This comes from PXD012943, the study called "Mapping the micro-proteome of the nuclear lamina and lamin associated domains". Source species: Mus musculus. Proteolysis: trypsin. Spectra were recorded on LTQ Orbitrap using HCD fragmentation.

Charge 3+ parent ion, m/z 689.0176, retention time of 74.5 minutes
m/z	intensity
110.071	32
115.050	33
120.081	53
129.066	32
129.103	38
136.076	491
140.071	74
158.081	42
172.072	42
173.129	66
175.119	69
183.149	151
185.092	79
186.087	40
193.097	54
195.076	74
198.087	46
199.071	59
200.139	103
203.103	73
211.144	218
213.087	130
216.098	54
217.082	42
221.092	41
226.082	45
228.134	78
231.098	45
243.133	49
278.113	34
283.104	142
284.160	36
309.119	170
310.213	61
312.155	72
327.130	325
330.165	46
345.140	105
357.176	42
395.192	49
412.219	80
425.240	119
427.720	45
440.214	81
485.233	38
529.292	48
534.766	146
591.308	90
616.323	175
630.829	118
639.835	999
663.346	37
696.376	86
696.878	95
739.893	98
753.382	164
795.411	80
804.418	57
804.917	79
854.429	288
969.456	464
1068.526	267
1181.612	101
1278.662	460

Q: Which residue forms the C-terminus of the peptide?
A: R, that is, arginine.

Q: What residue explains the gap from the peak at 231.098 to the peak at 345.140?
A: The peaks are 114.042 apart, matching asparagine (N) with residue mass 114.043.

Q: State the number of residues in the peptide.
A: 16 residues long.

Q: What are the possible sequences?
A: ETNLESLPLVDTHSK[Biotin]R
Reliability: 90%
Next best: -

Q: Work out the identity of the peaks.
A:
175.12 → y1
529.29 → y2
616.32 → y3
753.38 → y4
854.43 → y5
427.72 → y5++
969.46 → y6
485.23 → y6++
1068.53 → y7
534.77 → y7++
1181.61 → y8
591.31 → y8++
1278.66 → y9
639.84 → y9++
696.38 → y10++
739.89 → y11++
804.42 → y12++
231.10 → b2
345.14 → b3
630.83 → y9-H2O++
795.41 → y12-H2O++
213.09 → b2-H2O
327.13 → b3-H2O
440.21 → b4-H2O
203.10 → a2
183.15 → int(LP-CO)
198.09 → int(TN-H2O)
199.07 → int(ES-H2O)
200.14 → int(NL-CO)
211.14 → int(LP)
216.10 → int(TN)
217.08 → int(ES)
228.13 → int(NL)
243.13 → int(LE)
310.21 → int(PLV)
312.16 → int(LES-H2O)
330.17 → int(LES)
357.18 → int(NLE)
425.24 → int(PLVD)
663.35 → int(PLVDTH)
110.07 → H immonium
696.88 → y10++ isotope
804.92 → y12++ isotope

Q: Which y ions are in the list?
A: y1, y2, y3, y4, y5, y6, y7, y8, y9, y10, y11 and y12.

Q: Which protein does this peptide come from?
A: Vimentin (Vim, P20152), residues 425 to 440.

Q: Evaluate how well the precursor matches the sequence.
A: The m/z should be 689.0176 in theory, so the error is 0.0 ppm.